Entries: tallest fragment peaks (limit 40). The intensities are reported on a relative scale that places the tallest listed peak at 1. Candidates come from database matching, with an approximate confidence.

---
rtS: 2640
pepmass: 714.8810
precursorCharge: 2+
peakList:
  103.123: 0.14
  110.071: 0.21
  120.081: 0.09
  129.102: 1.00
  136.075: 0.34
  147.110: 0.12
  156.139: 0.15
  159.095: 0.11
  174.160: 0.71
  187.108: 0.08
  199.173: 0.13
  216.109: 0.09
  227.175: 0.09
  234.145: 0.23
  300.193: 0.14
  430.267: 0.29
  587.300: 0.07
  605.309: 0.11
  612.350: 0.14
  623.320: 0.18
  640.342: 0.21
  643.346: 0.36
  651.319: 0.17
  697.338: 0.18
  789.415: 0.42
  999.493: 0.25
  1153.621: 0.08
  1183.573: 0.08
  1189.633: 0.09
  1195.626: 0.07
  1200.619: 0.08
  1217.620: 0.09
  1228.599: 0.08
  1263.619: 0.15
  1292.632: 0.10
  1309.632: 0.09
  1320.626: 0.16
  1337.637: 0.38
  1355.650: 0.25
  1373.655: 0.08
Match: LLEFHPFDPVSK (90%)
PTMs: none
Formula: C69H101N15O18
Theoretical neutral mass: 1427.7449 Da
Share of listed intensity explained: 38%
Cleavages seen: 4 of 11
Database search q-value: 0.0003
Precursor neutral mass: 1427.747 Da
Order not shown by the fragments: E3-H5, P6-D8, P9-V10, S11-K12
Explained peaks:
110.071: imm. H
120.081: imm. F
129.102: y1-H2O
227.175: b2
234.145: y2
430.267: y4
612.350: a5
640.342: b5
789.415: y7
999.493: b8
1195.626: b10

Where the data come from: Digestion protease: trypsin.